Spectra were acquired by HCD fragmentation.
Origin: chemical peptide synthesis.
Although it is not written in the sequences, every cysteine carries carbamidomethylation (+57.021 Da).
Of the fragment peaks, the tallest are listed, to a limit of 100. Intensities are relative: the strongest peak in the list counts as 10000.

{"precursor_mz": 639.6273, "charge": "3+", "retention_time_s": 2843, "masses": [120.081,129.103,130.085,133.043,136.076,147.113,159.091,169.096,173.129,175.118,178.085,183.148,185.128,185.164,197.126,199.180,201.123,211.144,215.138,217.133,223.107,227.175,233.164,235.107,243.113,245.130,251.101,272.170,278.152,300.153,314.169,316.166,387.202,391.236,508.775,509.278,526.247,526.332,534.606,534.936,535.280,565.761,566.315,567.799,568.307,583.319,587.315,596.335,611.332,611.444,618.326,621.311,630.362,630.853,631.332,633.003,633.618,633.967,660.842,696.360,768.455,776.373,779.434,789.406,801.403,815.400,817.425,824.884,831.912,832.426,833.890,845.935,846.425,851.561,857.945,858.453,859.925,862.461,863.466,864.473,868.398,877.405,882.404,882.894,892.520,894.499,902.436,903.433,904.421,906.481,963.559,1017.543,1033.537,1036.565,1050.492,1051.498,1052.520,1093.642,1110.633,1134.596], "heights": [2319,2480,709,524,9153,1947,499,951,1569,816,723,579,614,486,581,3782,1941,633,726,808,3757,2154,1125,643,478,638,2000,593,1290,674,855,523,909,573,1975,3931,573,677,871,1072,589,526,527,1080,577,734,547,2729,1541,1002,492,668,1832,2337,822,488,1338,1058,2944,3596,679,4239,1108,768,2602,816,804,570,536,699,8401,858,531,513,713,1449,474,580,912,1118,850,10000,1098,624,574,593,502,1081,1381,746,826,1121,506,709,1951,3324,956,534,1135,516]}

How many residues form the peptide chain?
The peptide is 15 residues long.

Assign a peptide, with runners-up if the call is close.
YSDCAWEVVRMEIMK
Confidence: 99%
Next best: none close

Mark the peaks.
129.103 = y1-18, 130.085 = y1-17, 133.043 = imm. C(cam), 136.076 = imm. Y, 147.113 = y1, 159.091 = imm. W, 223.107 = a2, 251.101 = b2, 278.152 = y2, 391.236 = y3, 567.799 = y9^2, 633.618 = p-18^3, 660.842 = y10^2, 696.360 = y11^2, 776.373 = y12^2, 789.406 = y6-18, 824.884 = y13-18^2, 833.890 = y13^2, 868.398 = y14-18^2, 877.405 = y14^2, 906.481 = y7, 1134.596 = y9